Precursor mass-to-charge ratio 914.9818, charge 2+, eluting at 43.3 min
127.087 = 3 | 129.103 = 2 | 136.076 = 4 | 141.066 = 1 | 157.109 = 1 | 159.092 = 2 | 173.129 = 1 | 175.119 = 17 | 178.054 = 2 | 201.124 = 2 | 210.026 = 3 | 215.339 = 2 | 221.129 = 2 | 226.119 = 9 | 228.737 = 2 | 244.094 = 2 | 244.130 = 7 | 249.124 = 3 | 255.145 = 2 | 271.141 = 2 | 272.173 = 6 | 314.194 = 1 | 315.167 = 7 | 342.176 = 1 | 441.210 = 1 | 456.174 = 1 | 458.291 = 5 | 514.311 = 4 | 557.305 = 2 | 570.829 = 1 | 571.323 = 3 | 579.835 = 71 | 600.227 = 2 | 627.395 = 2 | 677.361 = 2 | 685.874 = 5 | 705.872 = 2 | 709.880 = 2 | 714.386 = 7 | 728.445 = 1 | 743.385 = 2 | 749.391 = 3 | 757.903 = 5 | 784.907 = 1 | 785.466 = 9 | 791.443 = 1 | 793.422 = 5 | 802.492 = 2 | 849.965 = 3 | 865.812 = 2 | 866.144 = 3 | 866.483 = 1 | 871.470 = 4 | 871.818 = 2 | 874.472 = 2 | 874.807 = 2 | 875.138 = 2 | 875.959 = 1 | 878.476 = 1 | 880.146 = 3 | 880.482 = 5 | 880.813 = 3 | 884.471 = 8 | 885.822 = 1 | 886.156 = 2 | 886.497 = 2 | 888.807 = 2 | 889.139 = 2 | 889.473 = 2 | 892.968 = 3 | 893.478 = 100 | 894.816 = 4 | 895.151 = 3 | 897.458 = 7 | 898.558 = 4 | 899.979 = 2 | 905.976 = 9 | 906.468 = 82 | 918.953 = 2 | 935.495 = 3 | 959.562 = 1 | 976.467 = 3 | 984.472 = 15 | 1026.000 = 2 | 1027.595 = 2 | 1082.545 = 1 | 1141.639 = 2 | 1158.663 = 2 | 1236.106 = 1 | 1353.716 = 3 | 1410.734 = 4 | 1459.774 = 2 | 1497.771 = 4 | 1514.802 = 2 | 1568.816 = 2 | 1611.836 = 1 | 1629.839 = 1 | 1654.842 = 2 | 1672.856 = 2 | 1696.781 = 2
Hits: {"[+43.0058]-SLASGPDNEIGTLSLRR": "85%"}
PTMs: carbamylation on the N-terminus; Elemental formula: C75H129N25O28; Precursor mass error: +2.8 ppm; Share of listed intensity explained: 55%; Backbone bonds with an ion: 9 of 16; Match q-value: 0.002; Source protein: CRISPR-associated protein Csb1 (csb, A0A0S4KVR9); Protein positions: 242-258; Observed mass: 1827.949 Da; Order taken from the database: P6-D7, N8-E9, G11-R16
Fragment assignments: 175.12: y1, 802.49: y7, 458.29: y8++, 1158.66: y10, 579.84: y10++, 685.87: y12++, 714.39: y13++, 1514.80: y14, 757.90: y14++, 793.42: y15++, 849.97: y16++, 244.13: b2, 315.17: b3, 1654.84: b16, 157.11: y1-H2O, 314.19: y2-NH3, 514.31: y4-NH3, 627.40: y5-NH3, 728.45: y6-NH3, 785.47: y7-NH3, 898.56: y8-NH3, 1027.60: y9-NH3, 1141.64: y10-NH3, 570.83: y10-H2O++, 571.32: y10-NH3++, 1353.72: y12-NH3, 677.36: y12-NH3++, 1410.73: y13-NH3, 705.87: y13-NH3++, 1497.77: y14-NH3, 749.39: y14-NH3++, 1568.82: y15-NH3, 784.91: y15-NH3++, 226.12: b2-H2O, 441.21: b5-H2O, 905.98: p-H2O++, 906.47: p-NH3++, 173.13: int(LS-CO), 201.12: int(LS), 244.09: int(NE), 456.17: int(PDNE)

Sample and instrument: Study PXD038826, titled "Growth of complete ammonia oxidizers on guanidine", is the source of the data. The sample originates from Candidatus Nitrospira inopinata. Digest: trypsin. Instrument: Q Exactive HF (fragmentation by HCD).